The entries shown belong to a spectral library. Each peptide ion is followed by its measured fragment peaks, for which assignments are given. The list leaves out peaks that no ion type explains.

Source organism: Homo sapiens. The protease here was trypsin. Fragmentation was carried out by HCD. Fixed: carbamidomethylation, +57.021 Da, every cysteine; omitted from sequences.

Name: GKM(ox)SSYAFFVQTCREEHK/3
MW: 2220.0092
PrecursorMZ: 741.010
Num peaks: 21
101.0716 9 imm. Q
102.0556 4 imm. E
110.0718 30 imm. H
120.0811 28 imm. F
129.1024 100 y1-H2O
130.0865 8 y1-NH3
136.0757 23 imm. Y
147.1127 8 y1
169.0968 6 b2-NH3
186.1237 27 b2
235.0748 5 internal M(ox)S
266.1610 5 y2-H2O
267.1482 5 y2-NH3
269.1602 5 b3-CH4SO
284.1700 5 y2
857.8925 4 y13^2
858.3884 6 y6
959.4301 10 y7
1087.4922 11 y8
1186.5582 8 y9
1333.6196 7 y10
Match confidence: 0.99